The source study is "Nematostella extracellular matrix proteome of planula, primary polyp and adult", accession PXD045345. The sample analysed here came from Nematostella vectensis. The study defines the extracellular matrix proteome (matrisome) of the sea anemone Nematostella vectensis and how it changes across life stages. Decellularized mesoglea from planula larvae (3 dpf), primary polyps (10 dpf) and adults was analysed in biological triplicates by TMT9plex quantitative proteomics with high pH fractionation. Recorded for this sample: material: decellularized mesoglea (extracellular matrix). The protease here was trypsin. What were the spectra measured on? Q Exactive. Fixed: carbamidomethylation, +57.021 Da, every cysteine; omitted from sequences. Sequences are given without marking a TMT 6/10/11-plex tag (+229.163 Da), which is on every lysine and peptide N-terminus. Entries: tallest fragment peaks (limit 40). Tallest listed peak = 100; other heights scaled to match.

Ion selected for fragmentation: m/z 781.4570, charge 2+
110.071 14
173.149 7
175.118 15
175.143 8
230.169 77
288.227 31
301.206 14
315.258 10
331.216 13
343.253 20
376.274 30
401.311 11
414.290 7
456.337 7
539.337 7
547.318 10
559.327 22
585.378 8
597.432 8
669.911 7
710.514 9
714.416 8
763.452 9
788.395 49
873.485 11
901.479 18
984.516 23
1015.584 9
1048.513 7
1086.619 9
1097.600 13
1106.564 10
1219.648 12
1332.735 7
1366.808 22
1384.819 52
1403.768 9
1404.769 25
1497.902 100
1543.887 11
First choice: LIETSLEAITSR (strong, 90%)
Elemental formula: C65[13C]4H121N16[15N]O23 | Share of listed intensity explained: 25% | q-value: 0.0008
What each peak is: y1 (175.118); y5 (547.318); y10 (1106.564); y11 (1219.648); b1 (343.253); b2 (456.337); b3 (585.378); b7 (1015.584); b8 (1086.619); a1 (315.258); tag ion (230.169)